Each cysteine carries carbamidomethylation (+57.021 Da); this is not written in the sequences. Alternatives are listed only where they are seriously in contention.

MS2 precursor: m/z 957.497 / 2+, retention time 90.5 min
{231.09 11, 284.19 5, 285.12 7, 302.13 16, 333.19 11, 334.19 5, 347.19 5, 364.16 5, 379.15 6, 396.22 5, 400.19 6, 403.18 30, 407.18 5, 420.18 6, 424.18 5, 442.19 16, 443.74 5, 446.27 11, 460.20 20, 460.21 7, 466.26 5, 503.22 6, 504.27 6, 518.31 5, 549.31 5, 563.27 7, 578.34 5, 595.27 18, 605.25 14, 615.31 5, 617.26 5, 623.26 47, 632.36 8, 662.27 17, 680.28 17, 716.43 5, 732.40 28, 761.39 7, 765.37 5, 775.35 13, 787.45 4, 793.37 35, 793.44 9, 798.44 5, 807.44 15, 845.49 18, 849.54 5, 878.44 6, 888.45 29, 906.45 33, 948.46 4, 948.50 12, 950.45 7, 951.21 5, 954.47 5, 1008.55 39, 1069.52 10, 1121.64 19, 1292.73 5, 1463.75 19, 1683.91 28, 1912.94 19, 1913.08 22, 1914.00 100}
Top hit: TQ(deam)ATGYGLLYLTNALWK
P(correct): 98%
Mods: deamidation on Q2; Molecular formula: C90H136N20O26; Monoisotopic mass: 1912.9935 Da; Intensity explained: 69%; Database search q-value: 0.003; Measured neutral mass: 1912.979 Da
What each peak is:
- 284.19: internal GLL
- 302.13: b3
- 333.19: y2
- 403.18: b4
- 442.19: b5-H2O
- 446.27: y3
- 460.20: b5
- 595.27: a6
- 605.25: b6-H2O
- 623.26: b6
- 662.27: b7-H2O
- 680.28: b7
- 732.40: y6
- 765.37: a8
- 775.35: b8-H2O
- 793.37: b8
- 798.44: y14-NH3 2+
- 845.49: y7
- 888.45: b9-H2O
- 906.45: b9
- 948.50: parent-H2O 2+
- 1008.55: y8
- 1069.52: b10
- 1121.64: y9
- 1683.91: y15
- 1914.00: parent

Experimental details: Peptides were produced with trypsin as the protease.